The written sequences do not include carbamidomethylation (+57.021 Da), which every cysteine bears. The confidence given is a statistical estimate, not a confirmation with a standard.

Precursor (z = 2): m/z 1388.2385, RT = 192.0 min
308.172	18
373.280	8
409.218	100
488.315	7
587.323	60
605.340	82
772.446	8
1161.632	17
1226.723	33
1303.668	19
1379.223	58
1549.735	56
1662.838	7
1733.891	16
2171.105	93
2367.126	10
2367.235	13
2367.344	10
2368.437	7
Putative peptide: LGHTPVPVQLAIGSEDNFQGQVDLIK
Estimated confidence: 0.90
Not ruled out: none
PTMs: none
Calculated mass: 2774.4603 Da
Intensity explained: 93%
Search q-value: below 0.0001
Protein: Elongation factor G 1 (fusA, Q88QN8)
Protein positions: 162-187
Organism: Pseudomonas putida
Order not fixed by the main ion series: L1-H3, P5-V6, P7-L10, G13-D16, N17-Q19, G20-V22, L24-K26
Identified fragments:
- 308.172: b3+
- 373.280: y3+
- 409.218: b4+
- 488.315: y4+
- 587.323: b6-H2O+
- 605.340: b6+
- 772.446: y7+
- 1161.632: y10+
- 1226.723: b12+
- 1379.223: precursor-H2O++
- 1549.735: y14+
- 1662.838: y15+
- 1733.891: y16+
- 2171.105: y20+
- 2367.235: y22+

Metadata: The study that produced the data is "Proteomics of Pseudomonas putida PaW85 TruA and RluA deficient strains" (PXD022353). Derived from Pseudomonas putida KT2440. Digestion of the proteins employed trypsin. The experiment used LTQ Orbitrap XL as its mass spectrometer.